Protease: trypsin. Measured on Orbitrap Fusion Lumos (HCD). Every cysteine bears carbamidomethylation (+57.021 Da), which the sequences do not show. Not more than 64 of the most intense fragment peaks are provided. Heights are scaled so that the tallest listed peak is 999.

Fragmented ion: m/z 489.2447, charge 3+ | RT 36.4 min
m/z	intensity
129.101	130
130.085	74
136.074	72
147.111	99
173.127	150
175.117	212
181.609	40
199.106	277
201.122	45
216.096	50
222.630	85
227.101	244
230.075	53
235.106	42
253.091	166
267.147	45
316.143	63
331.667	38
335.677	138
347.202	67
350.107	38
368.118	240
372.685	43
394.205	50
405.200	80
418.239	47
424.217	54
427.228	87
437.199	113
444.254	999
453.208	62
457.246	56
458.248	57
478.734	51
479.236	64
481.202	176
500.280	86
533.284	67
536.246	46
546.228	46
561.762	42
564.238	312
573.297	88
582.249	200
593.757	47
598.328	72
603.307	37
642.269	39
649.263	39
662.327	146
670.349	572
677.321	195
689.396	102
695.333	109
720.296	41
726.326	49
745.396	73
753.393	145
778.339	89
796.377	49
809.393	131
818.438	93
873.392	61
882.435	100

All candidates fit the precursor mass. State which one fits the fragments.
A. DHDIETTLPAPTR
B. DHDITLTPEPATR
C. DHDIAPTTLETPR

The answer is B.

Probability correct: 0.99
What each peak is: [(175.117, "y1+"), (347.202, "y3+"), (444.254, "y4+"), (222.630, "y4++"), (573.297, "y5+"), (670.349, "y6+"), (335.677, "y6++"), (253.091, "b2+"), (368.118, "b3+"), (481.202, "b4+"), (582.249, "b5+"), (695.333, "b6+"), (796.377, "b7+"), (427.228, "y4-NH3+"), (350.107, "b3-H2O+"), (564.238, "b5-H2O+"), (677.321, "b6-H2O+"), (453.208, "a4+"), (199.106, "int(TP)"), (227.101, "int(PE)")]